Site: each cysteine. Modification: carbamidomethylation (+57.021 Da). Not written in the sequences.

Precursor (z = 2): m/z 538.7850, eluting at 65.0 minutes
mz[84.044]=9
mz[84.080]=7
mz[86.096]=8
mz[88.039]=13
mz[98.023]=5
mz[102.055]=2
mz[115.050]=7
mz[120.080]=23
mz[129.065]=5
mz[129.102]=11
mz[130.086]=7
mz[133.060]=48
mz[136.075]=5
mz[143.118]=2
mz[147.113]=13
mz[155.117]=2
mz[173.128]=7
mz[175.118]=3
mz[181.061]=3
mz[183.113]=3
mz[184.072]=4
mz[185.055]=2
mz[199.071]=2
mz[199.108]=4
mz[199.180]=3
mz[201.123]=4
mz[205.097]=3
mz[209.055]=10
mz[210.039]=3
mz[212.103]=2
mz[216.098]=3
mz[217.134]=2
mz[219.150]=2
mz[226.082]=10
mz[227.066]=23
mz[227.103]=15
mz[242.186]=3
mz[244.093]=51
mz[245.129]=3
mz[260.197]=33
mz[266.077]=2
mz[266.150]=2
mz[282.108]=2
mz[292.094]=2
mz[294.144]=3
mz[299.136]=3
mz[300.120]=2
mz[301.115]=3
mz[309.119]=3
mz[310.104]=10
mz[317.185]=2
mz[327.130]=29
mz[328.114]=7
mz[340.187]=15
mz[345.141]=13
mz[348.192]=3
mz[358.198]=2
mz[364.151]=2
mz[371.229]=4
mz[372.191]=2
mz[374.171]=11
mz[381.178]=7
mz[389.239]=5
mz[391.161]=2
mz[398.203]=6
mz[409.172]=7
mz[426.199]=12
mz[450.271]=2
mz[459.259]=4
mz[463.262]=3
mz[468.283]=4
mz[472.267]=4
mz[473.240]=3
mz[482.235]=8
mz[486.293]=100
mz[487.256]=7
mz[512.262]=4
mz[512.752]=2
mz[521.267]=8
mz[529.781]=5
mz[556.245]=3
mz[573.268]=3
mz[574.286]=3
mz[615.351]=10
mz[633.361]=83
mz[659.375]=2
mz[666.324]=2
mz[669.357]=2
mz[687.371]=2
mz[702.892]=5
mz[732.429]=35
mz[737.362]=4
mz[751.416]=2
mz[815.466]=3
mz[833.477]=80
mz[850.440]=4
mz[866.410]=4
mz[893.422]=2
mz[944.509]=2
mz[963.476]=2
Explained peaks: 84.044 -> immonium E-H2O; 84.080 -> immonium K-NH3; 86.096 -> immonium L/I; 88.039 -> a1+; 102.055 -> immonium E; 120.080 -> immonium F; 129.102 -> y1-H2O+; 130.086 -> y1-NH3+; 147.113 -> y1+; 173.128 -> TV-CO internal; 183.113 -> TV-H2O internal; 199.108 -> PE-CO internal; 201.123 -> TV internal; 216.098 -> a2+; 217.134 -> FP-CO internal; 226.082 -> b2-H2O+; 227.066 -> b2-NH3+; 227.103 -> PE internal; 242.186 -> y2-H2O+; 244.093 -> b2+; 245.129 -> FP internal; 260.197 -> y2+; 317.185 -> y5++; 327.130 -> b3-H2O+; 328.114 -> b3-NH3+; 340.187 -> PEL internal; 345.141 -> b3+; 348.192 -> TVF internal; 371.229 -> y3-H2O+; 374.171 -> FPE internal; 389.239 -> y3+; 426.199 -> b4-H2O+; 468.283 -> y4-H2O+; 472.267 -> y8-H2O++; 473.240 -> VFPE internal; 486.293 -> y4+; 487.256 -> FPEL internal; 529.781 -> parent-H2O++; 573.268 -> b5-H2O+; 615.351 -> y5-H2O+; 633.361 -> y5+; 732.429 -> y6+; 815.466 -> y7-H2O+; 833.477 -> y7+; 944.509 -> y8-NH3+
Putative peptide: DQTVFPELK
Estimated confidence: 0.99
Mods: none
Formula: C49H77N11O16
Mass error: +0.4 ppm
Matched intensity: 75%
Backbone bonds with an ion: 7 of 8
Taxon: Pisum sativum
Neutral mass: 1075.555 Da

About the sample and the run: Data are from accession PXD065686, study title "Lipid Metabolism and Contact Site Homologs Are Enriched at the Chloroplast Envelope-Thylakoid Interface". Sample organism: Lathyrus oleraceus. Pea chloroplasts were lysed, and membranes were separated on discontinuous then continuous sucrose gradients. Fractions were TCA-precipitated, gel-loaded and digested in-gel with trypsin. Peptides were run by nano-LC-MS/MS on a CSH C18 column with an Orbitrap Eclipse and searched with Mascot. Sample details: material: chloroplast membrane fraction; extract: sucrose gradient membrane fraction, in-gel tryptic digest. Digestion of the proteins employed trypsin. Instrument: Orbitrap Eclipse.